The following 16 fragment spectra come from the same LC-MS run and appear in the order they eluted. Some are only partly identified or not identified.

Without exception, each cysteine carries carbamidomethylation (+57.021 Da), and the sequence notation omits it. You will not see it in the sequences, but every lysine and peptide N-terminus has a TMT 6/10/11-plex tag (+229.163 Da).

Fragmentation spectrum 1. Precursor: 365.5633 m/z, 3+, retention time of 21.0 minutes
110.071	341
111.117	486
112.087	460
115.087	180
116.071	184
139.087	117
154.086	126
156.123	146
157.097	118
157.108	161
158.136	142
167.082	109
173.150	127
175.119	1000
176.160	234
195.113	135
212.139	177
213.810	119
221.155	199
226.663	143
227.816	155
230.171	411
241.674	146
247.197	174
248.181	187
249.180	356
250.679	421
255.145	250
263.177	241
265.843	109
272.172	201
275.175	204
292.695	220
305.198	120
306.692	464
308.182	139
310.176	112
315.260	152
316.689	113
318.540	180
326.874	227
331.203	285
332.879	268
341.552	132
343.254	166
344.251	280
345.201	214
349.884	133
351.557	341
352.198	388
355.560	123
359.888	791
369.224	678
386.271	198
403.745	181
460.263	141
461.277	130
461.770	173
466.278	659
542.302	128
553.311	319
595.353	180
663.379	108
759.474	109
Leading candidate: RRSPPPR
Confidence in the match: 90%
Labelled peaks: 112.087: R-NH3 immonium, 157.108: y1-H2O+, 175.119: y1+, 230.171: whole tag, 255.145: y2-NH3+, 263.177: b2-NH3++, 272.172: y2+, 306.692: b3-NH3++, 352.198: y3-NH3+, 359.888: p-NH3+++, 369.224: y3+, 386.271: b1+, 403.745: b5-NH3++, 466.278: y4+, 553.311: y5+

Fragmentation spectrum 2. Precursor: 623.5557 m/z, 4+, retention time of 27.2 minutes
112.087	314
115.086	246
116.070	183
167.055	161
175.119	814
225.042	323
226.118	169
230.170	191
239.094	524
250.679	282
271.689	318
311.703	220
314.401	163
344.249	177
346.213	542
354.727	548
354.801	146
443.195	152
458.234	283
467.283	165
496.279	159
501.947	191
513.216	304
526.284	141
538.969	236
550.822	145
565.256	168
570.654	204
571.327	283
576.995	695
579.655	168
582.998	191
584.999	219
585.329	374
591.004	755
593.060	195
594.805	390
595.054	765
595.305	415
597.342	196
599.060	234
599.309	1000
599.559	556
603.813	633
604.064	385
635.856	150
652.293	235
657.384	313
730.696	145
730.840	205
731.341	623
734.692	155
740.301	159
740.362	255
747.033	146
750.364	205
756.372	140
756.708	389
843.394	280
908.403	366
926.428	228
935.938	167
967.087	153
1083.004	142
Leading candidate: RRPS(ph)PQPSPRDQQSSSSER
Confidence in the match: 90%
Labelled peaks: 112.087: R-NH3 immonium, 175.119: y1+, 230.170: whole tag, 271.689: b2++, 311.703: b3-NH3++, 354.727: b4-H3PO4++, 467.283: b6-H3PO4++, 565.256: y5+, 599.060: p-H3PO4++++, 599.309: b8-H2O++, 652.293: y6+, 730.840: y13++, 843.394: y15++, 908.403: y8+, 926.428: y17-H3PO4++

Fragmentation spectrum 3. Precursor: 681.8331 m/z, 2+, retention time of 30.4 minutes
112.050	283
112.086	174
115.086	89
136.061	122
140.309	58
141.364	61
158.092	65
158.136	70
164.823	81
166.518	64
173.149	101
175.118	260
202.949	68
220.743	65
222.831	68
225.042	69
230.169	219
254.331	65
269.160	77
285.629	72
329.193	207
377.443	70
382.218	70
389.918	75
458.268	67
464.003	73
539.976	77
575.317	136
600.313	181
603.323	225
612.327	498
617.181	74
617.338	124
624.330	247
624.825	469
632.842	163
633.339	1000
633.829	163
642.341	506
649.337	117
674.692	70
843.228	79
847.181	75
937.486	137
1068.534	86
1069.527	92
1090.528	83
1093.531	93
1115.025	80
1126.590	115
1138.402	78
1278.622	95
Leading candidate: unassigned

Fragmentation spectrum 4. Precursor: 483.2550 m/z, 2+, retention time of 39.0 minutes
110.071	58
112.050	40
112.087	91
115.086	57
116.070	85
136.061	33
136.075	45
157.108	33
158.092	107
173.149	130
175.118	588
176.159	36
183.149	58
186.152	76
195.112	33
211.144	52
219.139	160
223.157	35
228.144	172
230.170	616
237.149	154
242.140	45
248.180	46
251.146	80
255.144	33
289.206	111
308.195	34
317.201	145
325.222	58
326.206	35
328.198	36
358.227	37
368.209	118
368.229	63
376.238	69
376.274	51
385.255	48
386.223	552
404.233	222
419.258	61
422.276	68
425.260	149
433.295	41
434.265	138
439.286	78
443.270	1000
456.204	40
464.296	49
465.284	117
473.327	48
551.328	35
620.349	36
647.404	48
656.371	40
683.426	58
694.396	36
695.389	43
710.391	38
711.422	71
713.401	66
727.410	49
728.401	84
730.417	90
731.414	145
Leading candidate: no peptide assigned

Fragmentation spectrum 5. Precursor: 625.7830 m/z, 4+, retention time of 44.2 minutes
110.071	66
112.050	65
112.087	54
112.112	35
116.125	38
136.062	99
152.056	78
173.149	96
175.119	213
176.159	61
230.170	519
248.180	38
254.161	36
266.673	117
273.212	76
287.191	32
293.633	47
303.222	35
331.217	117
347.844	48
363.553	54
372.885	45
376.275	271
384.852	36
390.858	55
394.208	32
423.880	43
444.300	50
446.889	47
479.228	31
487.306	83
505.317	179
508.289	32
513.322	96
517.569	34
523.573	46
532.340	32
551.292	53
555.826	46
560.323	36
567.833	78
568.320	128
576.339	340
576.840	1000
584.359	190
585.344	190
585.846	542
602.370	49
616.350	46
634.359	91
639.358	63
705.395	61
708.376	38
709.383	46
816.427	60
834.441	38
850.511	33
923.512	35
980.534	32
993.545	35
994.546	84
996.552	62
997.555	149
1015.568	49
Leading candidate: no peptide assigned

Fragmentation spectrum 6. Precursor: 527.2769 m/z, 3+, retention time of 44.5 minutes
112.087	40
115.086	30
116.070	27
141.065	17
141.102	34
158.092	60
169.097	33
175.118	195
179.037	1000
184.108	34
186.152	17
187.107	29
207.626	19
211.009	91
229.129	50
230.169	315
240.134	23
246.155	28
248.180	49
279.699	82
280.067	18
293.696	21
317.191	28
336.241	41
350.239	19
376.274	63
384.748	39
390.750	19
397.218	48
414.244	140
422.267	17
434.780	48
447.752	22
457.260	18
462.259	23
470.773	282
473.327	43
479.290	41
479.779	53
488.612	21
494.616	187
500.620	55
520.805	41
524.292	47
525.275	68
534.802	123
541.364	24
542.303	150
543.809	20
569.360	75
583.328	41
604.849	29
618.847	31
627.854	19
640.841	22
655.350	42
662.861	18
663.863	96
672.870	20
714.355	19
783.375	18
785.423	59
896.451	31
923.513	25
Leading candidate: no confident match

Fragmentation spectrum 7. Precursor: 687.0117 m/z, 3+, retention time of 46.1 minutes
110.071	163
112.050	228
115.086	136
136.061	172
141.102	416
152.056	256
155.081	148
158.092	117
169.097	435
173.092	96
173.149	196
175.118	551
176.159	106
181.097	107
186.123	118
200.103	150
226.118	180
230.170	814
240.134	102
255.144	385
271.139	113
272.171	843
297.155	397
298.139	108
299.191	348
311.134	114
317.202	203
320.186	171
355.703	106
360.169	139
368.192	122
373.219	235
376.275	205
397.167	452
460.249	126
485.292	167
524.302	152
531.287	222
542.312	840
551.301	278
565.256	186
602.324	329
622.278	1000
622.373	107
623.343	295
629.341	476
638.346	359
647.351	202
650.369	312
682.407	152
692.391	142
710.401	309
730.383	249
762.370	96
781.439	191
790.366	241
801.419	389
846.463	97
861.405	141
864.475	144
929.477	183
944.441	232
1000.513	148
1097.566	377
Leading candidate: SPAGPAAT(ph)PAQAQAASTPR
Confidence in the match: 90%
Lower-ranked matches: S(ph)PAGPAATPAQAQAASTPR (prob. 5%)
The doubt is over which residue is modified.
Labelled peaks (best match): 158.092: y1-NH3+, 175.118: y1+, 226.118: PAG internal, 230.170: whole tag, 240.134: PAA internal, 255.144: y2-NH3+, 271.139: AQA internal, 272.171: y2+, 297.155: PAQ internal, 317.202: b1+, 368.192: PAQA internal, 373.219: y3+, 460.249: y4+, 485.292: b3+, 524.302: b4-H2O+, 531.287: y5+, 542.312: b4+, 602.324: y6+, 682.407: a6+, 692.391: b6-H2O+, 710.401: b6+, 730.383: y7+, 781.439: b7+, 801.419: y8+, 864.475: b8-H3PO4+, 929.477: y9+, 944.441: b8-H2O+, 1000.513: y10+, 1097.566: y11+

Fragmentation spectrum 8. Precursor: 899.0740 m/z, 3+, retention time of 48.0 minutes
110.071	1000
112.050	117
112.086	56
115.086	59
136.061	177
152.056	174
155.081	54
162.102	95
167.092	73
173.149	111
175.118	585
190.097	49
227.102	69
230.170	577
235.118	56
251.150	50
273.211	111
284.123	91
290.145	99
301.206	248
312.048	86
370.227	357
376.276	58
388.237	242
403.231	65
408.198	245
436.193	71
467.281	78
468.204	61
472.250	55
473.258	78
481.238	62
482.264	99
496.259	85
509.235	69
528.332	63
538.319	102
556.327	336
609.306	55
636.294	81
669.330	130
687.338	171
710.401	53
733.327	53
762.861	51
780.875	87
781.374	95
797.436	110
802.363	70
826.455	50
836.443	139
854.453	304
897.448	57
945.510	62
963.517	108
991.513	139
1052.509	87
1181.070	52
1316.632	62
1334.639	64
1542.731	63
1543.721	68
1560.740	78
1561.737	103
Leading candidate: ASPAPGSGHPEGPGAHLDM(ox)NS(ph)LDR
Confidence in the match: 99%
Labelled peaks: 110.071: H immonium, 112.086: R-NH3 immonium, 155.081: PG internal, 175.118: y1+, 227.102: PE internal, 230.170: whole tag, 235.118: HP internal, 251.150: HL internal, 273.211: a1+, 284.123: PEG internal, 290.145: y2+, 301.206: b1+, 370.227: b2-H2O+, 388.237: b2+, 403.231: y3+, 436.193: PGSGH internal, 467.281: b3-H2O+, 472.250: y4-H3PO4+, 496.259: b9++, 509.235: PEGPGA internal, 528.332: a4+, 538.319: b4-H2O+, 556.327: b4+, 609.306: b11++, 710.401: b6+, 733.327: y6-H3PO4+, 797.436: b7+, 826.455: a8+, 836.443: b8-H2O+, 854.453: b8+, 963.517: a9+, 991.513: b9+

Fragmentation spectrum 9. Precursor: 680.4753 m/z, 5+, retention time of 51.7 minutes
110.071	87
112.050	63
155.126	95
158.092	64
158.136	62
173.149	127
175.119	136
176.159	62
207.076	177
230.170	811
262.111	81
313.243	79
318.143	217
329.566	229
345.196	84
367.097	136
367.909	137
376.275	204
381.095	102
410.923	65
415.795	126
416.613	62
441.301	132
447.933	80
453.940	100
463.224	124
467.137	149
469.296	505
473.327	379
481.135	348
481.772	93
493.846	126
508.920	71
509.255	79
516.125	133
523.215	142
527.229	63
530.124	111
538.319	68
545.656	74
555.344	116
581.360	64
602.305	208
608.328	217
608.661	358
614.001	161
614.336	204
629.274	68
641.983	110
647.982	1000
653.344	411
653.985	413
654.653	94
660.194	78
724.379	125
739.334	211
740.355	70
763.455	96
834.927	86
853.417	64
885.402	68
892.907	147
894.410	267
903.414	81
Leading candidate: not identified

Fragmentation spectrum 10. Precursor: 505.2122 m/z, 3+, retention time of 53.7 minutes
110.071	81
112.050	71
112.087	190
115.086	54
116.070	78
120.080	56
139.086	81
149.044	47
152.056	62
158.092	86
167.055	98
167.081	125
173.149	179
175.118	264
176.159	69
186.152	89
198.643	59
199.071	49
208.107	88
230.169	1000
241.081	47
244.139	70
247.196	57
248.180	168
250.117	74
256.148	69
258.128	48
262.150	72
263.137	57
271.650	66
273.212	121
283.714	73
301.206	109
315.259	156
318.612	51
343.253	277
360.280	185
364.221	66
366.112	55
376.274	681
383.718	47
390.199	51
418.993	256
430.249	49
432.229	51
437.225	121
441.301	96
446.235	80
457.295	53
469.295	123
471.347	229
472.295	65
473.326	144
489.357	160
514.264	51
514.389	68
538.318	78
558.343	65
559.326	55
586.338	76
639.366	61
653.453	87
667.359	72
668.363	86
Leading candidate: no reliable match

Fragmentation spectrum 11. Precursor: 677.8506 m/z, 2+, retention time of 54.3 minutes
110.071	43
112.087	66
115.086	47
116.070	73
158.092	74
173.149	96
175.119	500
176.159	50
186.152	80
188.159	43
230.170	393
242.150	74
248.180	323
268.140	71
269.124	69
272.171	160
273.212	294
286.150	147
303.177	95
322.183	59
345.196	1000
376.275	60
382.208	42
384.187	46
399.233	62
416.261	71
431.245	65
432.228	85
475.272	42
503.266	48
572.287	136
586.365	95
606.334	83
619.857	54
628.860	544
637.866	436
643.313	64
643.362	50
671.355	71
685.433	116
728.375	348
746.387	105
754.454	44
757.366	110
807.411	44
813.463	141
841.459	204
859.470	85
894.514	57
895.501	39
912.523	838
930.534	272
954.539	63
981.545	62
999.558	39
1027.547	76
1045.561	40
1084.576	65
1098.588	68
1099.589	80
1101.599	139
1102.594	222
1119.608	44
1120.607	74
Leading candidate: DSLS(ph)QVLQR
Confidence in the match: 70%
Lower-ranked matches: something else (prob. 30%)
Labelled peaks: 112.087: R-NH3 immonium, 158.092: y1-NH3+, 175.119: y1+, 230.170: whole tag, 242.150: LQ internal, 286.150: y2-NH3+, 303.177: y2+, 345.196: b1+, 399.233: y3-NH3+, 416.261: y3+, 432.228: b2+, 628.860: p-H3PO4++, 841.459: b6-H3PO4+, 912.523: y8-H3PO4+, 954.539: b7-H3PO4+

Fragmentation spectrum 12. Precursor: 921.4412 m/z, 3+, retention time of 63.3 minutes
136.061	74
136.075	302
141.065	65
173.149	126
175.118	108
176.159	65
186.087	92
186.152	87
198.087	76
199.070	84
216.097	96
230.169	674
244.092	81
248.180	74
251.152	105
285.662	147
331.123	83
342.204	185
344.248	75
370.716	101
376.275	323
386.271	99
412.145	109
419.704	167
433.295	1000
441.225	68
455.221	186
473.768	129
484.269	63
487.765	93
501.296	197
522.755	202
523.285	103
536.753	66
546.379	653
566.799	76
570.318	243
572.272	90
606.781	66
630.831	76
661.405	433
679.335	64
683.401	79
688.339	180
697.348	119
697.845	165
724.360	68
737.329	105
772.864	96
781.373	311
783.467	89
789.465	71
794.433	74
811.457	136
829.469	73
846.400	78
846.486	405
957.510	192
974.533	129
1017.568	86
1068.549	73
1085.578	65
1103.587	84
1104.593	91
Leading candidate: no reliable match

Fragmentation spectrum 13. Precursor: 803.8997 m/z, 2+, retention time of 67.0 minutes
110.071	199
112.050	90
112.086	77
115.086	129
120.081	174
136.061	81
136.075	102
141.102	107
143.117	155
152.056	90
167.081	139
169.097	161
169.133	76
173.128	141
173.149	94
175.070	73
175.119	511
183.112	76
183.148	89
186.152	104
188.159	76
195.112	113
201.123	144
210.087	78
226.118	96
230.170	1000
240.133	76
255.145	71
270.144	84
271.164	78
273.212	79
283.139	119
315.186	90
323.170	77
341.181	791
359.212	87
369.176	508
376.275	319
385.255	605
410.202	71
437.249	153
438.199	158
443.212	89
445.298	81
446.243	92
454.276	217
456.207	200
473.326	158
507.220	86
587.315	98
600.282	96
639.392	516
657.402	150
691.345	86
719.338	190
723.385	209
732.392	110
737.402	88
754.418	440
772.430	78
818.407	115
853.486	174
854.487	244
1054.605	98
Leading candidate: ESGSPMGEVEISR
Confidence in the match: 55%
Lower-ranked matches: something else (prob. 45%)
Labelled peaks: 112.086: R-NH3 immonium, 175.119: y1+, 230.170: whole tag, 359.212: b1+, 446.243: b2+, 732.392: y6+

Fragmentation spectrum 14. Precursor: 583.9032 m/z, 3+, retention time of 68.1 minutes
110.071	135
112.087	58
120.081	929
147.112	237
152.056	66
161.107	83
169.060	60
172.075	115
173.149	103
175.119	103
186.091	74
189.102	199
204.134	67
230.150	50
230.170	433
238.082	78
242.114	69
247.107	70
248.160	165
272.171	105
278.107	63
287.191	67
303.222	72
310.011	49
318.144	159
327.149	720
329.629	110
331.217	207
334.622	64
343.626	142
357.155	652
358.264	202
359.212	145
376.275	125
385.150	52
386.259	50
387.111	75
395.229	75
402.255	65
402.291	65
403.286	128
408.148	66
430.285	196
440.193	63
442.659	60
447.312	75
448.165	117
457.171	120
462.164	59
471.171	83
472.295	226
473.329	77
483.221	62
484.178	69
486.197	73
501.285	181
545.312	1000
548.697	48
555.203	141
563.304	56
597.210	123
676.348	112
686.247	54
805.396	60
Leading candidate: unassigned

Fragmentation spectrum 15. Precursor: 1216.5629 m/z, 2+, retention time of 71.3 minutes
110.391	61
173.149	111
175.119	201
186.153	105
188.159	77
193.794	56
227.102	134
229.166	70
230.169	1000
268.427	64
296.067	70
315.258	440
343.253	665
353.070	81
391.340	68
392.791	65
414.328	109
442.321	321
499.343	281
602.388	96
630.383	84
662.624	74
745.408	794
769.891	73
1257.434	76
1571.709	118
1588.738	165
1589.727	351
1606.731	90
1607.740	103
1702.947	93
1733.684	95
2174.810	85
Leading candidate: unknown

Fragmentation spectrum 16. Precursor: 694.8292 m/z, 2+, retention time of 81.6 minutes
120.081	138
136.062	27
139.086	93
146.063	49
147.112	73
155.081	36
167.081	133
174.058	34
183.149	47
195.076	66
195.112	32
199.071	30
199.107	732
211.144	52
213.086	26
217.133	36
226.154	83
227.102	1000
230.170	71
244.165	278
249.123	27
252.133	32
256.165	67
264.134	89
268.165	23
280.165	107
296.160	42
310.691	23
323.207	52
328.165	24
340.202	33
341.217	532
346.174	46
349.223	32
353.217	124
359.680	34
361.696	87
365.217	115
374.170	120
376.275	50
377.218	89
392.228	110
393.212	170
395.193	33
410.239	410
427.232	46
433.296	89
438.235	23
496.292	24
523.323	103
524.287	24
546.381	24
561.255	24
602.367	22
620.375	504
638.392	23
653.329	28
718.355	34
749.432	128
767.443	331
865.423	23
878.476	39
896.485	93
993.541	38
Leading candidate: not identified

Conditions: Taxonomy: Homo sapiens. The study asks how pancreatic cancer cells adapt to pharmacologic inhibition of the amino acid transporter LAT1. MIA PaCa-2 cells were treated with the LAT1 inhibitor JPH203, and a second experiment combined it with the AKT inhibitor MK-2206. Each experiment is one TMT-multiplexed set: the phosphoproteomics set was enriched by IMAC and run as several fractions, and the combination set was run as two runs. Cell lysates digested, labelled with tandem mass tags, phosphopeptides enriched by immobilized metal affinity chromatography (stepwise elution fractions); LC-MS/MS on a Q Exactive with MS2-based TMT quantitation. Enzyme used for proteolysis: trypsin. What were the spectra measured on? Q Exactive.